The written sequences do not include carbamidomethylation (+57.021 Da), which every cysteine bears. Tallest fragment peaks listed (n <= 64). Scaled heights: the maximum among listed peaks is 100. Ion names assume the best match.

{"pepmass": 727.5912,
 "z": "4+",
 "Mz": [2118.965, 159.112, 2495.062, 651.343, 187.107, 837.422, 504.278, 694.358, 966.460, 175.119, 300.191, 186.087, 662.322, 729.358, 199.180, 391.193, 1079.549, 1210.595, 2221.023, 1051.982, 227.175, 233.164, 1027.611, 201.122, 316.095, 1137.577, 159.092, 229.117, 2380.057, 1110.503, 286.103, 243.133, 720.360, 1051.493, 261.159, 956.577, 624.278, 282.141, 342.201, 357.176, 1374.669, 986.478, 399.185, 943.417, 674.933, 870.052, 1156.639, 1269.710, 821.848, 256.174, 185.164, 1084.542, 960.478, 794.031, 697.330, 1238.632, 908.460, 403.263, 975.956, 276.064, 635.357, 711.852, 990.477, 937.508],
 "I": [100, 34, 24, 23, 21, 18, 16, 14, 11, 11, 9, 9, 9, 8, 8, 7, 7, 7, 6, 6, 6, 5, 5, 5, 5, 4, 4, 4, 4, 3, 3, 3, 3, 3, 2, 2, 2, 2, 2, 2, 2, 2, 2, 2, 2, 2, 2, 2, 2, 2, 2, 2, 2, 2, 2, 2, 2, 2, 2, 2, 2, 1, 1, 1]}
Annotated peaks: imm W 159.092 | a(2) 159.112 | y(1) 175.119 | b(2) 187.107 | internal IL-CO 199.180 | internal LD-CO 201.122 | internal IL 227.175 | internal LD 229.117 | internal FL-CO 233.164 | internal LE 243.133 | internal FL 261.159 | internal DC 276.064 | b(3) 300.191 | internal ILD 342.201 | internal TPTG 357.176 | y(3) 391.193 | y(4) 504.278 | y(5) 651.343 | y(6) 837.422 | y(21)+++ 870.052 | y(7) 966.460 | y(8) 1079.549 | y(18)++ 1110.503 | y(9) 1210.595 | y(17) 2118.965 | y(19) 2380.057 | y(20) 2495.062
ID: SVILDCTPTGTHDHYMLEWFLTDR
Confidence: high
PTMs: only the fixed ones
Elemental formula: C129H191N33O40S2
Precursor error: -0.4 ppm
Backbone bonds with an ion: 14 of 23
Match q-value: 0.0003
Taxon: Homo sapiens
Precursor neutral mass: 2906.336 Da

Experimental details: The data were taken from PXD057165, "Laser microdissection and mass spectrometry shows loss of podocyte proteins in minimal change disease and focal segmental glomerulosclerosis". This sample is of Homo sapiens origin. Observational proteomic study comparing podocyte proteins in laser-microdissected glomeruli from kidney biopsies of adults with minimal change disease and primary focal segmental glomerulosclerosis against membranous nephropathy (proteinuric control) and time-zero kidney transplant biopsies (nonproteinuric control). Each case was processed and analysed separately by label-free LC-MS/MS. Sample conditions: material: kidney glomeruli (laser-microdissected, FFPE biopsy); clinical group: control (time zero kidney transplant). Proteins were proteolysed with trypsin. Tandem mass spectra were obtained on Q Exactive.